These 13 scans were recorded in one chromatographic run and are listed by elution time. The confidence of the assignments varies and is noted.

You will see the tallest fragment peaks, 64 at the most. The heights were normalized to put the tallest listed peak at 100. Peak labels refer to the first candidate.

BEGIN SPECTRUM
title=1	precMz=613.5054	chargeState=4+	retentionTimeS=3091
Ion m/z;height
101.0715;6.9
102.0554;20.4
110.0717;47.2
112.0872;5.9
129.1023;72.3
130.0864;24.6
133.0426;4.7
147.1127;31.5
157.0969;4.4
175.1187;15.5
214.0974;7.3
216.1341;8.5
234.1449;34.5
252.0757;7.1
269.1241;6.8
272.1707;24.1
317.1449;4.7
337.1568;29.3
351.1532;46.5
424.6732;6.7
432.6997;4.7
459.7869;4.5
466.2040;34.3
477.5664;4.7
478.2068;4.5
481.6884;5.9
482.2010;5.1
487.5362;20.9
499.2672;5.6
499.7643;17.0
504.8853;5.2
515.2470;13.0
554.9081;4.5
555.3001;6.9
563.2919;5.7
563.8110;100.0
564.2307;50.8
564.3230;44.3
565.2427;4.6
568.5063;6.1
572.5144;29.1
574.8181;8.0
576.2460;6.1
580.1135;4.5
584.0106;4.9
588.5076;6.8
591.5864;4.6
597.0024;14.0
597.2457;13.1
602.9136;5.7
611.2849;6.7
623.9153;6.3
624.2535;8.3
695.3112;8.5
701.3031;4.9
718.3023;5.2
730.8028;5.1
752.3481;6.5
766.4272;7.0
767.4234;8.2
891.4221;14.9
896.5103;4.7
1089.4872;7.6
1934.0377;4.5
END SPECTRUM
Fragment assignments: y1 +K 147.1127; y2 +S 234.1449; y6 695.3112; y8 +PV 891.4221; b4 564.2307; b5 +H 701.3031; b5^2+ 351.1532; b6^2+ +M[+15.9949] 424.6732; b7^2+ +N 481.6884; b15^3+ 623.9153; y1-18 129.1023; y1-17 130.0864; y2-18 216.1341; y10-98 1089.4872; y14-98^2+ 752.3481; b2-17 269.1241; b12-98^2+ 730.8028; parent-98^4+ 588.5076; parent-64^4+ 597.0024; immonium E 102.0554; immonium H 110.0717; immonium R-17 112.0872; immonium C(cam) 133.0426; b15^3+ M+1 624.2535
Peptide: REYDHM[+15.9949]NGSRES[+79.9663]PVDC[+57.0215]SVSK isolated at M+2
Probability correct: 0.80
Close rivals: REYDHM[+15.9949]NGS[+79.9663]RESPVDC[+57.0215]SVSK isolated at M+2 [0.15]
Same sequence; the site is what is uncertain.
Neutral mass: 2449.992 Da (M+2 peak)

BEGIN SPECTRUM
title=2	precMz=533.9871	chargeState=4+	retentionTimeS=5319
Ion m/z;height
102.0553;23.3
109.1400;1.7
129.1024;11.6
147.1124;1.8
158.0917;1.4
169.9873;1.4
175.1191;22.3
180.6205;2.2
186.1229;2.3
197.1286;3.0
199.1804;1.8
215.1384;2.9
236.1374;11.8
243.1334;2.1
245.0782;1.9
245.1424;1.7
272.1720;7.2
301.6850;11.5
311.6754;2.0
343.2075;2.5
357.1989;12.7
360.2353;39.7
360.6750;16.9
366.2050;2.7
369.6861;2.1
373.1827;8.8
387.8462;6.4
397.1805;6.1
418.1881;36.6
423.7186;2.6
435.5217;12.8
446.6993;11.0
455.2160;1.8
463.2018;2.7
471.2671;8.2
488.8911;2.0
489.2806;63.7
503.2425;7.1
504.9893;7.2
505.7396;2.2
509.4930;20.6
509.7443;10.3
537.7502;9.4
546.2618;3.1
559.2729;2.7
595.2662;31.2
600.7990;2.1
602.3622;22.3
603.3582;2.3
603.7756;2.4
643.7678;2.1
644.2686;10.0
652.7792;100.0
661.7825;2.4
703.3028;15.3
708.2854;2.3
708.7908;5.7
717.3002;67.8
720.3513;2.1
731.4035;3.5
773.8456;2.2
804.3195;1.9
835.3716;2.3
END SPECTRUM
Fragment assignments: y1 +R 175.1191; y3 +GK 360.2353; y3^2+ 180.6205; y4 +E 489.2806; y4^2+ 245.1424; y5 +I 602.3622; y5^2+ 301.6850; y6 +E 731.4035; y6^2+ 366.2050; y1-17 158.0917; y3-17 343.2075; y4-18 471.2671; y4-18^2+ 236.1374; y6-18^2+ 357.1989; y12-18^2+ 720.3513; int(PEDI) 455.2160; immonium E 102.0553
Peptide: N[+0.9840]AM[+15.9949]PEDIAEY[+79.9663]AVEIEGKR isolated at M+1
Probability correct: 0.50
Neutral mass: 2131.919 Da (M+1 peak)

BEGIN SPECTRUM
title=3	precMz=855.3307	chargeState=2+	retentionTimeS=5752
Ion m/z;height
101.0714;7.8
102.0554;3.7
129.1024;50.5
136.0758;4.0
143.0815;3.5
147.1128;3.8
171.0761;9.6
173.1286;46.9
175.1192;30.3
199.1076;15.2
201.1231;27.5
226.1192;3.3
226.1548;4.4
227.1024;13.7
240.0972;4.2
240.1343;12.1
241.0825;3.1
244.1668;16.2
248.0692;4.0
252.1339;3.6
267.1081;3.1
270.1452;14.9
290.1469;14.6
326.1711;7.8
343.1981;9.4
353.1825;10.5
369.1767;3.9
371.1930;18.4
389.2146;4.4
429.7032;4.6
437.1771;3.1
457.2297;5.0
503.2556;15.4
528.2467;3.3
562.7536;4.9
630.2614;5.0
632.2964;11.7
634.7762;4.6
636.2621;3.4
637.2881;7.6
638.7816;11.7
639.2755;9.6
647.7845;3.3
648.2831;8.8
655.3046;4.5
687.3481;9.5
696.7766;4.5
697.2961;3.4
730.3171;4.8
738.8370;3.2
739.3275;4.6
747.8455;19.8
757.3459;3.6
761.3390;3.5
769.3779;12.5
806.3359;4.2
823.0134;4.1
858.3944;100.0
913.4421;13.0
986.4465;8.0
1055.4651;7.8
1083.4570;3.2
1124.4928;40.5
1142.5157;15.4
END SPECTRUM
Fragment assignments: y1 +R 175.1192; y2 +D 290.1469; y3 +V 389.2146; y4 +N 503.2556; y5 +E 632.2964; y6 +E 761.3390; y7 +P 858.3944; y7^2+ 429.7032; y8 +Q 986.4465; b2 +TV 201.1231; y9-98 1055.4651; y9-98^2+ 528.2467; y10-98 1142.5157; b3-98 270.1452; b4-98 371.1930; a2 173.1286; int(PE-28) 199.1076; int(QP) 226.1192; int(PE) 227.1024; immonium Q 101.0714; immonium E 102.0554
Peptide: TVS[+79.9663]TSS[+79.9663]QPEENVDR isolated at M+1
Probability correct: 0.80
Close rivals: TVST[+79.9663]SS[+79.9663]QPEENVDR isolated at M+1 [0.05]; TVS[+79.9663]TS[+79.9663]SQPEENVDR isolated at M+1 [0.05]
Same sequence; the site is what is uncertain.
Neutral mass: 1708.647 Da (M+1 peak)

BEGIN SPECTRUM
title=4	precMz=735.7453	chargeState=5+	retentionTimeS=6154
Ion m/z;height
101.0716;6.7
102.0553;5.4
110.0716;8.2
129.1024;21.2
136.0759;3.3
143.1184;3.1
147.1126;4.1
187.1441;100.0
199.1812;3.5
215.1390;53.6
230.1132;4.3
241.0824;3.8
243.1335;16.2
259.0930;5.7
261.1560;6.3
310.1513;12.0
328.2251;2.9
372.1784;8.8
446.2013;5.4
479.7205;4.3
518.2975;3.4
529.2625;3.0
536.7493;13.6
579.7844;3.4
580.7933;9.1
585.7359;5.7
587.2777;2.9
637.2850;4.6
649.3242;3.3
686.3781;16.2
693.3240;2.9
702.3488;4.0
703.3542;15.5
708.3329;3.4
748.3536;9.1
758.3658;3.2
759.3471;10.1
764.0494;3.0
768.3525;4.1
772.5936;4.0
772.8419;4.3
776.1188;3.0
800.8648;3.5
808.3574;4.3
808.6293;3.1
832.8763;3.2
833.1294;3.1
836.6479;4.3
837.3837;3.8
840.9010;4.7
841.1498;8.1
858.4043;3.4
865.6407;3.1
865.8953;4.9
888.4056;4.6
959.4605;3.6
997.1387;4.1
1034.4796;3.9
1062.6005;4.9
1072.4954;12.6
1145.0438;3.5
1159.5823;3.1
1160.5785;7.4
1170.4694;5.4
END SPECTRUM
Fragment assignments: y1 +K 147.1126; y2 +N 261.1560; y4 +KE 518.2975; y10 1170.4694; y10^2+ 585.7359; b2 +TL 215.1390; b3 +L 328.2251; y1-18 129.1024; y6-98 702.3488; y8-98 888.4056; y10-98 1072.4954; y10-98^2+ 536.7493; y14-98^2+ 759.3471; a2 187.1441; int(TQ) 230.1132; int(EE-18) 241.0824; int(LE) 243.1335; int(EE) 259.0930; int(LEE) 372.1784; int(PGYQ) 446.2013; immonium Q 101.0716; immonium E 102.0553; immonium H 110.0716; immonium Y 136.0759; y6-98 M+1 703.3542
Peptide: TLLEEPSHQHVTQETQAKPGYQPSGES[+79.9663]DKENK isolated at M+2
Probability correct: 0.75
Close rivals: TLLEEPSHQHVTQETQAKPGYQPS[+79.9663]GESDKENK isolated at M+2 [0.10]
Same sequence; the site is what is uncertain.
Neutral mass: 3673.690 Da (M+2 peak)

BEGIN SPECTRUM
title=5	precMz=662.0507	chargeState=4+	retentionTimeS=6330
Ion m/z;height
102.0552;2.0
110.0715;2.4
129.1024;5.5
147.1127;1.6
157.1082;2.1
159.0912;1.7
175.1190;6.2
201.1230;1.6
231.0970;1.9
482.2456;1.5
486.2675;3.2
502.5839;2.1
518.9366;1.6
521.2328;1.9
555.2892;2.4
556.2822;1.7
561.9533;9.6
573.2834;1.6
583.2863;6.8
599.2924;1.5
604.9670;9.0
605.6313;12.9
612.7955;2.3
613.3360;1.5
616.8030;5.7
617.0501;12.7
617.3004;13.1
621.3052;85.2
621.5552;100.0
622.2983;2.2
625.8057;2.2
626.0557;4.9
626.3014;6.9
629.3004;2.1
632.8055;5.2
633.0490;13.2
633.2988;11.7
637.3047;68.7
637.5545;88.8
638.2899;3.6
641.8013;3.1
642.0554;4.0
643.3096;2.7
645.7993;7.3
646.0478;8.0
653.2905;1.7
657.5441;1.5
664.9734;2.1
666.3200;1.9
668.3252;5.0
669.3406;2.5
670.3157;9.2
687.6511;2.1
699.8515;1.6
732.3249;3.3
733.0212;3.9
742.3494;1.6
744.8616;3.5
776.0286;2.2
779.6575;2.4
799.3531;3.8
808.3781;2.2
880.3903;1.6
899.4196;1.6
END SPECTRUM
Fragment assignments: y1 +R 175.1190; y5 732.3249; y8^2+ +PPD 521.2328; y14^3+ 583.2863; y15^3+ +E 626.3014; b4 486.2675; b15^2+ 899.4196; b16^3+ +D 638.2899; y1-18 157.1082; y4-64 482.2456; y5-64 668.3252; b5-98 555.2892; b6-98 670.3157; b7-98 799.3531; parent-98^4+ 637.3047; parent-64^4+ 645.7993; parent-17^4+ 657.5441; immonium E 102.0552; immonium H 110.0715; immonium W 159.0912; parent-98^4+ M+1 637.5545; parent-64^4+ M+1 646.0478
Peptide: RTLDS[+79.9663]DEERPRPAPPDWSHM[+15.9949]R isolated at M+1
Probability correct: 0.85
Bonds covered: 7 of 20 | Neutral mass: 2644.174 Da (M+1 peak) | Residues whose order the peaks leave open: R1-D4, S5-D6, E8-A13, W17-M20

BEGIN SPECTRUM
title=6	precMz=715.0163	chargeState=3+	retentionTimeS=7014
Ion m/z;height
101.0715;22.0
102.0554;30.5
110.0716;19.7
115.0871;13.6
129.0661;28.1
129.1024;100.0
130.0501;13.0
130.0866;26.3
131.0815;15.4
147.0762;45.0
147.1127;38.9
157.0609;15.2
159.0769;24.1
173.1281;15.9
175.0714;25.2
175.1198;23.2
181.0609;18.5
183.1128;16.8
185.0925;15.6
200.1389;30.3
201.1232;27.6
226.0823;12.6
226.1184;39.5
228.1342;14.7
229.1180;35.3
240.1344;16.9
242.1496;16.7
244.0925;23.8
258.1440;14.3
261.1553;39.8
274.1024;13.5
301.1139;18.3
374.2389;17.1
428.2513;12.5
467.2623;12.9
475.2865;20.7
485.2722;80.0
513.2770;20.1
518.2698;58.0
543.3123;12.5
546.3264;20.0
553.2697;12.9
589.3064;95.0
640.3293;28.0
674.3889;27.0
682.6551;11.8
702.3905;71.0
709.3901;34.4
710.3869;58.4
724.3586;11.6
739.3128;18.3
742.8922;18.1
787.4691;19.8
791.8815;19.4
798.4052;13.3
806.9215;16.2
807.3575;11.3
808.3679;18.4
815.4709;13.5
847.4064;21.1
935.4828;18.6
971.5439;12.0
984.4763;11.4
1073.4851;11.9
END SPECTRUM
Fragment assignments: y1 +K 147.1127; y2 +N 261.1553; y2^2+ 131.0815; y3 +L 374.2389; y4 +T 475.2865; y5 +A 546.3264; y6 +Q 674.3889; y7 +I 787.4691; y9 +PS 971.5439; y14^2+ 791.8815; y18^2+ 984.4763; b2 +SS 175.0714; y1-18 129.1024; y1-17 130.0866; y14-98^2+ 742.8922; y15-98^2+ 806.9215; y18-98^2+ 935.4828; b2-18 157.0609; b3-18 244.0925; b4-18 301.1139; a2 147.0762; int(SGL-18) 240.1344; int(SGL) 258.1440; immonium Q 101.0715
Peptide: SSSGLQS[+79.9663]SRSNPSIQATLNK isolated at M+1
Probability correct: 0.40
Close rivals: SSSGLQSSRS[+79.9663]NPSIQATLNK isolated at M+1 [0.30]; SSSGLQSS[+79.9663]RSNPSIQATLNK isolated at M+1 [0.25]
Same sequence; the site is what is uncertain.
Neutral mass: 2142.027 Da (M+1 peak)

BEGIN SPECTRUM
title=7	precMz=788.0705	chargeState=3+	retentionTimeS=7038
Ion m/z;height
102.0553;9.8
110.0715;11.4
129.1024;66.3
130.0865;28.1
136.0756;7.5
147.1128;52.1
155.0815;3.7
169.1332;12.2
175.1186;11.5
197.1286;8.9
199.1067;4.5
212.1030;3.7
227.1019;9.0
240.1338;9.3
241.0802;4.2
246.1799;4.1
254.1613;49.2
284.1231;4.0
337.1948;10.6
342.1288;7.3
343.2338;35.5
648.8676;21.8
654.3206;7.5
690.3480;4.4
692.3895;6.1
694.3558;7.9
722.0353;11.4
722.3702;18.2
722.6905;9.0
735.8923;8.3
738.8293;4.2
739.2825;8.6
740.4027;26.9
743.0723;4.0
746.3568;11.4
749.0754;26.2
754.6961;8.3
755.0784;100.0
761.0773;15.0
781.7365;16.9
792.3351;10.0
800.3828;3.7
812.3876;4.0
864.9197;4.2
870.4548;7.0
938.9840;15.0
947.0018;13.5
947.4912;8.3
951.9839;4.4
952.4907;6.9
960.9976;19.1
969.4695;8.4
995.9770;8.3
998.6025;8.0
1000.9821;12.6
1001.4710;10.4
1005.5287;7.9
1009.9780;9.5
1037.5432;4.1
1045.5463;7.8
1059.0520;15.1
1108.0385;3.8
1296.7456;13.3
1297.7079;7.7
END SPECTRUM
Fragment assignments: y1 +K 147.1128; y2 +V 246.1799; y3 +P 343.2338; y9 998.6025; y12 +PNS 1296.7456; y12^2+ 648.8676; y13^2+ +S 692.3895; y14^2+ +S 735.8923; b2 +RP 254.1613; b7 792.3351; b19^2+ 1009.9780; b21^2+ +PV 1108.0385; y1-18 129.1024; y1-17 130.0865; y20-98^2+ 1005.5287; b3-98 337.1948; b7-98 694.3558; b19-98^2+ 960.9976; b19-18^2+ 1000.9821; b19-17^2+ 1001.4710; b21-98^2+ 1059.0520; parent-98^3+ 755.0784; parent-18^3+ 781.7365; int(PV-28) 169.1332; int(PV) 197.1286; int(PT) 199.1067; int(PN) 212.1030
Peptide: RPT[+79.9663]SNGVVSSPNSTSRPTLPVK isolated at M+1
Probability correct: 0.45
Close rivals: RPTS[+79.9663]NGVVSSPNSTSRPTLPVK isolated at M+1 [0.40]
Same sequence; the site is what is uncertain.
Neutral mass: 2361.190 Da (M+1 peak)

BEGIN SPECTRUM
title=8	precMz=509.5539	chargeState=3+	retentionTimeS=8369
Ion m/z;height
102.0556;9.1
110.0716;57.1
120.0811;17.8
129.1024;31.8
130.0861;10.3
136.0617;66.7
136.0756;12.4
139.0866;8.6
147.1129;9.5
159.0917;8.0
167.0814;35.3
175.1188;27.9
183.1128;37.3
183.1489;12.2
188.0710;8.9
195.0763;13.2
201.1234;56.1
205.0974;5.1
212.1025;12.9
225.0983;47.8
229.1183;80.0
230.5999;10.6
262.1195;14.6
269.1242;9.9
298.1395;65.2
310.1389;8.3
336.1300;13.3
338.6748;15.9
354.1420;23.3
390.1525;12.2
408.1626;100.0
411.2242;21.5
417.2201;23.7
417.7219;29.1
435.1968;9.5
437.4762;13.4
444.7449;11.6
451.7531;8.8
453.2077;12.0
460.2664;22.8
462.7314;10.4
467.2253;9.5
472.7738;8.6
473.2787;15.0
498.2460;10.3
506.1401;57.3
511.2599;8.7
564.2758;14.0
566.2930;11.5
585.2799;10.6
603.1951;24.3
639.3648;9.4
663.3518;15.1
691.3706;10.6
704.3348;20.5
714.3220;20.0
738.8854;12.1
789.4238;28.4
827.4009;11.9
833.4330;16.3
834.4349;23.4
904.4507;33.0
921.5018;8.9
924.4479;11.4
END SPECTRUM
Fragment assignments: y1 +W 205.0974; y2 +G 262.1195; y4 +HV 498.2460; y5 +S 585.2799; y6 +E 714.3220; y7 +L 827.4009; y8^2+ +P 462.7314; y9^2+ +P 511.2599; b2 +HS 225.0983; b4 +S[+79.9663]N 506.1401; b5 +P 603.1951; b4-98 408.1626; int(ESH-18) 336.1300; int(ESH) 354.1420; int(ESHV) 453.2077; int(LESH) 467.2253; int(PLESH) 564.2758; int(PLESHV) 663.3518; immonium E 102.0556; immonium H 110.0716; immonium W 159.0917
Peptide: HSS[+79.9663]NPPLESHVGW
Probability correct: 0.90
Close rivals: HS[+79.9663]SNPPLESHVGW [0.05]
Same sequence; the site is what is uncertain.
Bonds covered: 9 of 12 | Neutral mass: 1525.640 Da | Residues whose order the peaks leave open: H1-S2, S3-N4, H10-V11

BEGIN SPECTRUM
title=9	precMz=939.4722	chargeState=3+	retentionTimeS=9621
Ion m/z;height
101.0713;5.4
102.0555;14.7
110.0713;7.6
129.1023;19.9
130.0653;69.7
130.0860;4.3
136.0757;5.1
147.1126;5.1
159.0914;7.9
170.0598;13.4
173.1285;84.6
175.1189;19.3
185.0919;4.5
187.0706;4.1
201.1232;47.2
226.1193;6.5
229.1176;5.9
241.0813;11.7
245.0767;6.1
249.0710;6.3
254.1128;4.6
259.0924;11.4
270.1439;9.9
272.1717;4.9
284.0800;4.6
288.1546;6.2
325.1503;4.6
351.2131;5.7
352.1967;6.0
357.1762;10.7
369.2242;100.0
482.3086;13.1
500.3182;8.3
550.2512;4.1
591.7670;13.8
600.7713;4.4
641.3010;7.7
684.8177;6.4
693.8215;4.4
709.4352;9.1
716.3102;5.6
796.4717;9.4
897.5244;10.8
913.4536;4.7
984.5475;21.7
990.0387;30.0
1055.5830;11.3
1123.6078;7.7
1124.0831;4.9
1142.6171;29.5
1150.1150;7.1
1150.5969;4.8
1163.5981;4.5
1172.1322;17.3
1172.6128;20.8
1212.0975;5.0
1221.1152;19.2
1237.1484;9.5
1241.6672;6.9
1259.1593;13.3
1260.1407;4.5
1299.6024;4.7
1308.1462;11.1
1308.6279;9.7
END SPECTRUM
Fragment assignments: y1 +R 175.1189; y2 +P 272.1717; y3 +P 369.2242; y4 +I 482.3086; y6 +NI 709.4352; y7 +S 796.4717; y9 +ST 984.5475; y10 +A 1055.5830; y11 +S 1142.6171; y20^2+ 990.0387; y24^2+ 1221.1152; y26^2+ +SS 1308.1462; b2 +TV 201.1232; b3 +S 288.1546; y3-18 351.2131; y3-17 352.1967; y23-98^2+ 1123.6078; y24-98^2+ 1172.1322; y24-18^2+ 1212.0975; y26-98^2+ 1259.1593; b3-18 270.1439; b4-18 357.1762; a2 173.1285; int(SP) 185.0919; int(PPTS[+79.9663]PR) 716.3102
Peptide: TVSSPPTS[+79.9663]PRPGSAATVSASTSNIIPPR isolated at M+1
Probability correct: 0.90
Close rivals: TVSSPPT[+79.9663]SPRPGSAATVSASTSNIIPPR isolated at M+1 [0.05]
Same sequence; the site is what is uncertain.
Bonds covered: 13 of 27 | Neutral mass: 2815.395 Da (M+1 peak) | Residues whose order the peaks leave open: T1-V2, P5-S8, P9-V17, S20-T21, N23-I24

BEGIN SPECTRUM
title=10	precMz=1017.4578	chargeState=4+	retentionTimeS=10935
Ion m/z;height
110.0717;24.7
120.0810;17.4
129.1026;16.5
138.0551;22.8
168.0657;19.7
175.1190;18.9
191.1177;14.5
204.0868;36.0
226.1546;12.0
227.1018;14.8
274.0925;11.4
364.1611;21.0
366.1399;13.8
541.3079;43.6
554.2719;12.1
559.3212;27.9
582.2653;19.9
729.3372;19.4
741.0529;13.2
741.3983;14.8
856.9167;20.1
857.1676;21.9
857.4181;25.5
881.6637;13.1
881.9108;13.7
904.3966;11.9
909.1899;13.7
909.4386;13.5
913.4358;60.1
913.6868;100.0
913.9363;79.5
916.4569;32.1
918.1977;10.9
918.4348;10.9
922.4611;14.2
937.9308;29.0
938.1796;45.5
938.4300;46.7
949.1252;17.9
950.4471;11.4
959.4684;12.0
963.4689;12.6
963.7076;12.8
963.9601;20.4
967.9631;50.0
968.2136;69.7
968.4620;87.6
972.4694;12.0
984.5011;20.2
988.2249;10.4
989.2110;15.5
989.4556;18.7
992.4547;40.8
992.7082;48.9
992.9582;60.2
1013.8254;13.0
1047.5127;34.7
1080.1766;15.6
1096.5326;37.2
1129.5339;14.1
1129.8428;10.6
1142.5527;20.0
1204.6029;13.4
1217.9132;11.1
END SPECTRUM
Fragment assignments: no ion series assigned
Peptide: no confident match
Neutral mass: 4065.802 Da

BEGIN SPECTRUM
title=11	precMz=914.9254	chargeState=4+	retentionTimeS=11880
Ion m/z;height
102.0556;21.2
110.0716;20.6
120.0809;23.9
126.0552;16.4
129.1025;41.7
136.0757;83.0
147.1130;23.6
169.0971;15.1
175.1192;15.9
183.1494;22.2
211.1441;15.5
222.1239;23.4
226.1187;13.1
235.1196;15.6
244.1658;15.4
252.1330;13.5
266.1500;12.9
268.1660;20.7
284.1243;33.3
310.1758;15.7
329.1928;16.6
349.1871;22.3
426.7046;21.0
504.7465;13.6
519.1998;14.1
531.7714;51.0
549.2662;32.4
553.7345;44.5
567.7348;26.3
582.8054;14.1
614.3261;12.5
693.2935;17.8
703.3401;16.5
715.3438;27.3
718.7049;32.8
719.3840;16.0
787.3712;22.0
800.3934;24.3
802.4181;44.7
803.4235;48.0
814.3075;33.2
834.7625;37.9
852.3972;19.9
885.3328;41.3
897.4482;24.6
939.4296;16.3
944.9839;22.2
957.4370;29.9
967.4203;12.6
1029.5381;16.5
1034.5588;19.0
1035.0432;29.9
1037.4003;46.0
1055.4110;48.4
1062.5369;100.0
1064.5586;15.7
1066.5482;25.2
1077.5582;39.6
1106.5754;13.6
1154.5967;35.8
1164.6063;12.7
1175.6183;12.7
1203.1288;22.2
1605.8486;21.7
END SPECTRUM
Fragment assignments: y1 +K 147.1130; y2 +Y 310.1758; y6 715.3438; y7 +H 852.3972; y7^2+ 426.7046; y9 +PL 1062.5369; y9^2+ 531.7714; y10 +L 1175.6183; y14 1605.8486; y14^2+ 803.4235; y17^2+ +PAD 944.9839; y20^2+ +PPA 1077.5582; y20^3+ 718.7049; y22^2+ +PG 1154.5967; y23^2+ +P 1203.1288; y23^3+ 802.4181; y24^3+ +P 834.7625; b8 814.3075; b9 +A 885.3328; y1-18 129.1025; b9-98 787.3712; b11-98 1055.4110; int(PA) 169.0971; int(PL-28) 183.1494; int(PL) 211.1441; int(PPG) 252.1330; int(PPA) 266.1500; int(PLG) 268.1660; int(PAD) 284.1243; int(PPPG) 349.1871; int(PPAPAD) 549.2662; immonium H 110.0716; immonium Y 136.0757
Peptide: RSSSSS[+79.9663]AAAST[+79.9663]PPPGPPAPADPLGYLPLHGGYQYK isolated at M+2
Probability correct: 0.15
Close rivals: RSSSS[+79.9663]SAAAST[+79.9663]PPPGPPAPADPLGYLPLHGGYQYK isolated at M+2 [0.10]; RSSSSS[+79.9663]AAAS[+79.9663]TPPPGPPAPADPLGYLPLHGGYQYK isolated at M+2 [0.10]; RSSS[+79.9663]SSAAAST[+79.9663]PPPGPPAPADPLGYLPLHGGYQYK isolated at M+2 [0.10]
Same sequence; the site is what is uncertain.
Neutral mass: 3655.672 Da (M+2 peak)

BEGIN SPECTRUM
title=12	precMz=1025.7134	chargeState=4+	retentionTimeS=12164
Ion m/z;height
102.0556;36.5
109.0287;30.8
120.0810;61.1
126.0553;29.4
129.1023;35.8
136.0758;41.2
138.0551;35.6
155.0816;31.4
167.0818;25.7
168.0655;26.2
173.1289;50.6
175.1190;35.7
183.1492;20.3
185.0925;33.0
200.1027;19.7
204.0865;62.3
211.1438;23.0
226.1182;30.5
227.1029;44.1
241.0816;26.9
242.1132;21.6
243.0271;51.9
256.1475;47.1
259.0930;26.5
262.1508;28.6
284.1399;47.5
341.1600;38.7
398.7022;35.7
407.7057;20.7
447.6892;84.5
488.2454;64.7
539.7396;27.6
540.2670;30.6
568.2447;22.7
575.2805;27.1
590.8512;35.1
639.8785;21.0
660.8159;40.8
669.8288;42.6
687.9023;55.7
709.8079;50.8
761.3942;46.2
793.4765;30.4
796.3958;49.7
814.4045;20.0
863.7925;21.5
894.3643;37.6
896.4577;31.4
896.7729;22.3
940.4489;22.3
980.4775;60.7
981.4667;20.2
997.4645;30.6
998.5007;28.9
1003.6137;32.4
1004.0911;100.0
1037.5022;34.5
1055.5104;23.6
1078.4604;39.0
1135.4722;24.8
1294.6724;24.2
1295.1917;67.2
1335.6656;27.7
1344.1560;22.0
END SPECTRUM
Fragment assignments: y1 +R 175.1190; y2 +S 262.1508; y4 +PE 488.2454; y8 894.3643; y8^2+ 447.6892; y10 +PS 1078.4604; y10^2+ 539.7396; y11 +G 1135.4722; y11^2+ 568.2447; y13^2+ +PW 709.8079; b8 940.4489; b9 +G 997.4645; y8-98 796.3958; y8-98^2+ 398.7022; y10-98 980.4775; y11-98 1037.5022; y13-98^2+ 660.8159; int(GPS) 242.1132; int(PWG) 341.1600; immonium E 102.0556; immonium F 120.0810
Peptide: QSHFPETLGPPSASS[+79.9663]PESPVLAASPEPWGPSPAAS[+79.9663]PESR isolated at M+1
Probability correct: 0.15
Close rivals: QSHFPETLGPPSASSPES[+79.9663]PVLAASPEPWGPSPAAS[+79.9663]PESR isolated at M+1 [0.10]; QSHFPETLGPPSASSPESPVLAAS[+79.9663]PEPWGPSPAAS[+79.9663]PESR isolated at M+1 [0.10]; QSHFPETLGPPSASS[+79.9663]PESPVLAASPEPWGPS[+79.9663]PAASPESR isolated at M+1 [0.05]
Same sequence; the site is what is uncertain.
Neutral mass: 4098.824 Da (M+1 peak)

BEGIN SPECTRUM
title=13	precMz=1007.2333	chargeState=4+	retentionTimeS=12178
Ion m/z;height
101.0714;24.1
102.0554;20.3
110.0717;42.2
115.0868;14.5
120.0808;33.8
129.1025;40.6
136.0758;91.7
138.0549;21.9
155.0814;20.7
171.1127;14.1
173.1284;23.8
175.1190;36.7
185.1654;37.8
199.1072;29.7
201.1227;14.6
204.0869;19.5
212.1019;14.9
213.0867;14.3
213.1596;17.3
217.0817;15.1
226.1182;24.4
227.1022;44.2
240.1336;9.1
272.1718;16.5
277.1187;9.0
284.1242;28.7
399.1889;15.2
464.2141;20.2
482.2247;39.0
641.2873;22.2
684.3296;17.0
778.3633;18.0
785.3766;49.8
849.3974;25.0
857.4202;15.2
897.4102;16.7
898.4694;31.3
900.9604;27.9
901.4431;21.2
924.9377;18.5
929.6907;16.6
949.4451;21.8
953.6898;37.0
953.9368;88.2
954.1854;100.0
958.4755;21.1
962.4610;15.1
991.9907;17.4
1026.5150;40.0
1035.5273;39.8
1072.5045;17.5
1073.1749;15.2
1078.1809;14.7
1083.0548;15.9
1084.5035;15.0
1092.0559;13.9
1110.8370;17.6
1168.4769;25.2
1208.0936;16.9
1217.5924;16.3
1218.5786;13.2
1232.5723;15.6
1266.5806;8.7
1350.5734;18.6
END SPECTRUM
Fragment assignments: y1 +R 175.1190; y6 684.3296; y7 +T 785.3766; y8 +L 898.4694; y9 +H 1035.5273; y15^2+ 857.4202; y16^2+ +S 900.9604; y19^2+ +SS[+79.9663]L 1084.5035; y30^3+ 1110.8370; y35^4+ 953.6898; b2 +LV 213.1596; b13 1266.5806; y18-98^2+ 991.9907; y20-98^2+ 1092.0559; a2 185.1654; int(PEG) 284.1242; int(PEGPT) 482.2247; immonium E 102.0554; immonium H 110.0717; immonium F 120.0808; immonium Y 136.0758; y35^4+ M+1 953.9368; y35^4+ M+2 954.1854
Peptide: LVPEGPTPDSSEGNLSYLSS[+79.9663]LSHLNNLSHLTTSSSFR isolated at M+2
Probability correct: 0.35
Close rivals: LVPEGPTPDSSEGNLSYLS[+79.9663]SLSHLNNLSHLTTSSSFR isolated at M+2 [0.25]; LVPEGPTPDSSEGNLSYLSSLS[+79.9663]HLNNLSHLTTSSSFR isolated at M+2 [0.10]; LVPEGPTPDSSEGNLSYLSSLSHLNNLS[+79.9663]HLTTSSSFR isolated at M+2 [0.10]
Same sequence; the site is what is uncertain.
Neutral mass: 4024.904 Da (M+2 peak)

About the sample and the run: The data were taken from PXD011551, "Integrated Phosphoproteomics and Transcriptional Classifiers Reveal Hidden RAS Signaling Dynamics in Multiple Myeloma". Species sampled: Homo sapiens. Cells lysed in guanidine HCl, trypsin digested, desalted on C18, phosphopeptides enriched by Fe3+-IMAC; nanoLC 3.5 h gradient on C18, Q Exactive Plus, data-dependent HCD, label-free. Sample details: health: multiple myeloma; strain: MM.1S; extract: phosphopeptide enrichment (Fe3+-IMAC). Digestion enzyme: trypsin. Instrument: Q Exactive Plus (fragmentation by HCD).